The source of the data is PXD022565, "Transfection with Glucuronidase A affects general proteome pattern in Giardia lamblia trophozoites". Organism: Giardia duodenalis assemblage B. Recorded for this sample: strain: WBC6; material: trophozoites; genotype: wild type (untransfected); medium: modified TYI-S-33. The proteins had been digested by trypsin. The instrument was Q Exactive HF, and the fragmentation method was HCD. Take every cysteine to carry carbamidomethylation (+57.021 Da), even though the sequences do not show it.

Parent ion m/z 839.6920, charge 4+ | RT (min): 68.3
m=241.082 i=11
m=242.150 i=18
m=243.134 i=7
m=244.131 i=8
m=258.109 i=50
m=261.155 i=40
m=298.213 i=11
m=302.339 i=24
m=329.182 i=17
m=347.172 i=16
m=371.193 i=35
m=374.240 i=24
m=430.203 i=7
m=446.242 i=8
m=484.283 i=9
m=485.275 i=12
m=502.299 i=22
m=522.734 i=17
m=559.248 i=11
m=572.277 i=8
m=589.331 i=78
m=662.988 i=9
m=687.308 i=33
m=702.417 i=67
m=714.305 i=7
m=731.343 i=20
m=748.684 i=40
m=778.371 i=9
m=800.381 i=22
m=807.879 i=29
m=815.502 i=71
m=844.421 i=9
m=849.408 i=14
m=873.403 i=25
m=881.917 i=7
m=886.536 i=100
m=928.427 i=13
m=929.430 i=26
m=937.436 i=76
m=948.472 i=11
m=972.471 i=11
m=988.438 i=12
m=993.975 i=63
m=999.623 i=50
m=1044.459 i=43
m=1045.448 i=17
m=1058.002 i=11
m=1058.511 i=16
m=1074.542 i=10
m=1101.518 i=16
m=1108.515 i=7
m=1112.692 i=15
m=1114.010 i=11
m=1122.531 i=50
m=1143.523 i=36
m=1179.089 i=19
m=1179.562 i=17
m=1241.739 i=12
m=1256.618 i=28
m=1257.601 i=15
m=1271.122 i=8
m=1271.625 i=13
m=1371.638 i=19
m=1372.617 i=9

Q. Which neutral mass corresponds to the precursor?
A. First m/z − 1.00728, then × 4: 3354.739 Da.

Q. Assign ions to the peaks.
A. 242.150 int QI; 243.134 int LE; 244.131 y2-NH3+; 258.109 int QE; 261.155 y2+; 298.213 int LLA; 329.182 int ISQ; 371.193 int IQE; 374.240 y3+; 430.203 b4+; 485.275 y4-NH3+; 502.299 y4+; 522.734 b10++; 559.248 b5+; 572.277 b11++; 589.331 y5+; 662.988 b18+++; 687.308 b7+; 702.417 y6+; 748.684 b20+++; 800.381 b8+; 807.879 b15++; 815.502 y7+; 873.403 b16++; 886.536 y8+; 928.427 b17-H2O++; 929.430 b9+; 937.436 b17++; 993.975 b18++; 999.623 y9+; 1044.459 b10+; 1058.002 b19++; 1058.511 b19++ isotope; 1112.692 y10+; 1114.010 b20-NH3++; 1122.531 b20++; 1143.523 b11+; 1179.089 b21++; 1241.739 y11+; 1256.618 b12+; 1271.122 b23++; 1271.625 b23++ isotope; 1371.638 b13+

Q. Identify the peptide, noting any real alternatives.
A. SRADEGALEDVLDKDMQIQELLAIISQLNK (near certain)
Probably mixed in: AQFVPLPVSVSVEFAVAATDCIAK [z=3] - 347.172 b3+; 446.242 b4+; 778.371 y7+; 849.408 y8+